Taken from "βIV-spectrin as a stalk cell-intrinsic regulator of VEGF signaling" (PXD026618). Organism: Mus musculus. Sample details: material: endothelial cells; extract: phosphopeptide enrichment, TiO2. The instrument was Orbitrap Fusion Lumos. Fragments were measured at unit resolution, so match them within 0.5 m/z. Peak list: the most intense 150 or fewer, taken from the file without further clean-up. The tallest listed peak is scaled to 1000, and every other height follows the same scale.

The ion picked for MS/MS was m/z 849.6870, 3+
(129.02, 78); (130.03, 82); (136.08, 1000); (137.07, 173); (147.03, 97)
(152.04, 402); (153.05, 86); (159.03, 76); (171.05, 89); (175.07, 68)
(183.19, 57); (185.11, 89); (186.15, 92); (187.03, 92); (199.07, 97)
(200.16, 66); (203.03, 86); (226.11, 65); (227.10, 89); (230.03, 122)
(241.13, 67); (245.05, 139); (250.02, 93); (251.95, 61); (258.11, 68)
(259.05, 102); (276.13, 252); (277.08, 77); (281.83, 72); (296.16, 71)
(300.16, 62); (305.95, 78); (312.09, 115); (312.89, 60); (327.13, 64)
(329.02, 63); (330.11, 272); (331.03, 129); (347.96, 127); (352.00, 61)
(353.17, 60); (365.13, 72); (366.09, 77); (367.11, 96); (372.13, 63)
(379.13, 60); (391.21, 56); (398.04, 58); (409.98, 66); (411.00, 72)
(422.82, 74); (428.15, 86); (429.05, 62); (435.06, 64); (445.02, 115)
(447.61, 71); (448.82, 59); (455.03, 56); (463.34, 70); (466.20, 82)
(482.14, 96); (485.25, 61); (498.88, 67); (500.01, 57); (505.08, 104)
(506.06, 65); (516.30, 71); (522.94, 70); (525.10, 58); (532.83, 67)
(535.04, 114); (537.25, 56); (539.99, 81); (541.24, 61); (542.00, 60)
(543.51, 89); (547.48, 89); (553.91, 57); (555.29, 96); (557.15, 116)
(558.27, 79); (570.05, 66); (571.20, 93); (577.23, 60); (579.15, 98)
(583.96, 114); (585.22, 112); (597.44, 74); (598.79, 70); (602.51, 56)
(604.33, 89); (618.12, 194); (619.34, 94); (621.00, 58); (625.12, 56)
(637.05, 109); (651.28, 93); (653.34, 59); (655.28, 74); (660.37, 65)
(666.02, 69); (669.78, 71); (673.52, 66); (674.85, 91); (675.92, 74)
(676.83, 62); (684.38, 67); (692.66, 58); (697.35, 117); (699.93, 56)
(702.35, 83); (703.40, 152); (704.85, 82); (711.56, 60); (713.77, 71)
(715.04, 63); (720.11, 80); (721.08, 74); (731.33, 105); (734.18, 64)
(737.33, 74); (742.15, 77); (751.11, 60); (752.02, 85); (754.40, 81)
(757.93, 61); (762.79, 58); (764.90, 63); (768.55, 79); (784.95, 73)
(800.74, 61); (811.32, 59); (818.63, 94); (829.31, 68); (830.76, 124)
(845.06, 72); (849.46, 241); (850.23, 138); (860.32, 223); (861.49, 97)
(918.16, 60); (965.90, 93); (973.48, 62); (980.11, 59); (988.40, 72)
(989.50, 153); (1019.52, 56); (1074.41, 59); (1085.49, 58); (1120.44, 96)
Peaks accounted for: 175.07 y1 +R, 276.13 y2 +T, 391.21 y3 +D, 505.08 y4 +N, 731.33 y6 +LL, 860.32 y7 +E, 989.50 y8 +E, 1120.44 y9 +M, 372.13 b3 +KKD, 259.05 y2-NH3, 428.15 b8-H3PO4(2+), 1085.49 b10-H3PO4, 543.51 b10-H3PO4(2+), 618.12 y5 or y10(2+), 861.49 y7 iso1
First choice: KKDEGS(+79.97)DIDDEDMEELLNDTR [99%]
Modified residues: phosphorylation on S6 | Formula: C98H160N27O48PS | Calculated monoisotopic mass: 2546.0367 Da | Mass error: +1.0 ppm | Matched intensity: 13% | Protein match: ATP-dependent RNA helicase DDX55 (Ddx55, Q6ZPL9) | Position in protein: 539-559 | Protein's organism: Mus musculus | Neutral mass: 2546.039 Da | Residues whose order the peaks leave open: K1-D3, E4-D12